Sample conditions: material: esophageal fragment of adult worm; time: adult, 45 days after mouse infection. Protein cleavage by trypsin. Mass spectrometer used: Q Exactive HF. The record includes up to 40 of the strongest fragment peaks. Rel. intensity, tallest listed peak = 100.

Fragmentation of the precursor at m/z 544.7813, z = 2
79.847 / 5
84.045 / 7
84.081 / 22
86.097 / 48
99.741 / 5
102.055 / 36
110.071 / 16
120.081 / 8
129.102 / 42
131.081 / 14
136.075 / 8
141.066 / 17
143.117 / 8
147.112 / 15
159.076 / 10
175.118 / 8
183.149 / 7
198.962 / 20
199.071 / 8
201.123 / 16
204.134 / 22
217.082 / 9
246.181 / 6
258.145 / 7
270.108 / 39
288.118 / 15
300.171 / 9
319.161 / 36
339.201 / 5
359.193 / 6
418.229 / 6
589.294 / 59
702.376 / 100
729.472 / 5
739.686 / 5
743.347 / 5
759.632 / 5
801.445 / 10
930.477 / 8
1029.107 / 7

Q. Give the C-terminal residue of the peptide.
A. Lysine, K.

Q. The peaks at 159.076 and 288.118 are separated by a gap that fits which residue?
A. Observed difference: 129.042. Matching residue: glutamate (E). Residue mass: 129.043.

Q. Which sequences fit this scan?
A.
  ASEVLGNVDGK, firm, 99%

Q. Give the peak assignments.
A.
- 702.38: y7
- 589.29: y6
- 86.10: imm(L/I)
- 129.10: y1-H2O
- 270.11: b3-H2O
- 102.06: imm(E)
- 319.16: y3
- 84.08: imm(K-NH3)
- 204.13: y2
- 141.07: b2-H2O
- 288.12: b3
- 147.11: y1
- 131.08: a2
- 159.08: b2
- 801.45: y8
- 217.08: int(SE)
- 199.07: int(SE-H2O)
- 84.05: imm(E-H2O)
- 418.23: y4

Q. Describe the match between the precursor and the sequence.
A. That is an error of -2.7 ppm, since the calculated m/z is 544.7828.

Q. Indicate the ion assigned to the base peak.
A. What appears at m/z 702.376 is y7, namely the last 7 residues (LGNVDGK), charge 1+.